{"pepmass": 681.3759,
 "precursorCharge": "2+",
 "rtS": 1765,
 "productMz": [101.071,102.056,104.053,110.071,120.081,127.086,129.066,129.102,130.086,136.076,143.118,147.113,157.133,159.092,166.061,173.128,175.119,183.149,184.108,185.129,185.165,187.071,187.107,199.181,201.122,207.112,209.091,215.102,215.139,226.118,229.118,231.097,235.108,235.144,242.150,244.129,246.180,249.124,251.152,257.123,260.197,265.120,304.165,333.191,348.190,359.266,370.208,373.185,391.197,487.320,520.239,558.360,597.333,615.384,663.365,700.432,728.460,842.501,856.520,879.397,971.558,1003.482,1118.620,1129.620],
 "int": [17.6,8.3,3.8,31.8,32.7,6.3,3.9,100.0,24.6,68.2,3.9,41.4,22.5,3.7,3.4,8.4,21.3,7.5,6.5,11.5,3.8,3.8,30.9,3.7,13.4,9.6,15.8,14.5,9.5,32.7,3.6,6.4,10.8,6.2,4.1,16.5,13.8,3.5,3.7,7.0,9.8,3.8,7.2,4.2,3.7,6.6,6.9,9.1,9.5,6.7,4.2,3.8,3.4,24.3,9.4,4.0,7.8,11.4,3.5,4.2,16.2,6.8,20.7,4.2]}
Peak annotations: 147.11 y1 +K; 246.18 y2 +V; 359.27 y3 +L; 487.32 y4 +Q; 558.36 y5 +A; 615.38 y6 +G; 728.46 y7 +I; 842.50 y8 +N; 971.56 y9 +E; 1118.62 y10 +F; 244.13 b2 +DK; 391.20 b3 +F; 520.24 b4 +E; 1003.48 b9; 129.10 y1-H2O; 130.09 y1-NH3; 226.12 b2-H2O; 373.19 b3-H2O; 242.15 int. IGA; 257.12 int. GAQ; 370.21 int. IGAQ; 101.07 immonium Q; 102.06 immonium E; 120.08 immonium F
Candidates, best first: {"DKFENIGAQLVK": "almost certain, 99%"}
Elemental formula: C61H100N16O19; Calculated mass: 1360.7351 Da; Explained intensity: 52%; Bond coverage: 10 of 11; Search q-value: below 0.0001; Measured neutral mass: 1360.737 Da; Order not shown by the fragments: D1-K2

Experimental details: Proteins were subjected to digestion with trypsin. Instrument of acquisition: Q Exactive.